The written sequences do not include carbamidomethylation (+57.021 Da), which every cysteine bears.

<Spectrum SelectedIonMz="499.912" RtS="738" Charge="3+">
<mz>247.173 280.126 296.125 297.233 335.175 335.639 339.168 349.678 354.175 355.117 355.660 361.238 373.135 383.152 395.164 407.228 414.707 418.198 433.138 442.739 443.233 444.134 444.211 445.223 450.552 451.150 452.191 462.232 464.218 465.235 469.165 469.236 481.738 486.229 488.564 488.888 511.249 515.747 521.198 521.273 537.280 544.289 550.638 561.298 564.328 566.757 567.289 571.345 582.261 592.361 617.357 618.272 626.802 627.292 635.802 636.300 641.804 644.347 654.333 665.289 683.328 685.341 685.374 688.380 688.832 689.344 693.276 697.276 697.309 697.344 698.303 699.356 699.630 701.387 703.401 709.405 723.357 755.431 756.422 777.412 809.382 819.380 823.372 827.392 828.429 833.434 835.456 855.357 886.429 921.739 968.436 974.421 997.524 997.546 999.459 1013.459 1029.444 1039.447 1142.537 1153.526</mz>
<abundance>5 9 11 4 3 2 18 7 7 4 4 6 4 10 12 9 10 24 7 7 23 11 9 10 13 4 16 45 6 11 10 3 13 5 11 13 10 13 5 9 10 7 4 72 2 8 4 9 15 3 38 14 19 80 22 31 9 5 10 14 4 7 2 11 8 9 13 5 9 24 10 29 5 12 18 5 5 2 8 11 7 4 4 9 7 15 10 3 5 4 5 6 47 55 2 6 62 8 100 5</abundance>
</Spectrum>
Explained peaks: {"1142.537": "y10", "627.292": "y11-NH3++", "561.298": "y5", "1029.444": "y9", "462.232": "y4", "636.300": "y11++ iso1", "635.802": "y11++", "626.802": "y11-H2O++", "339.168": "b3-NH3", "469.165": "int. SDEH", "827.392": "y7", "444.211": "y4-H2O", "809.382": "y7-H2O", "349.678": "y6++", "683.328": "y12-H2O++"}
Peptide call: NLQLSDEHVEASR
Probability correct: 98%
Formula: C61H100N20O24 | Theoretical neutral mass: 1496.7219 Da | Observed mass: 1496.714 Da

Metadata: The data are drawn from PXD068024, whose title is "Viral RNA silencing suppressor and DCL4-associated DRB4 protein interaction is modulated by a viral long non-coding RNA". The sample was taken from Nicotiana benthamiana. Experimental condition: material: leaf; treatment: TurboID-EYFP-p14 (bait); extract: streptavidin enrichment of biotinylated proteins; dose: 200 µM biotin; time: 40 h post-infiltration plus 6 h biotin; method: timsTOF Pro 2, DDA. Peptides were produced with trypsin as the protease.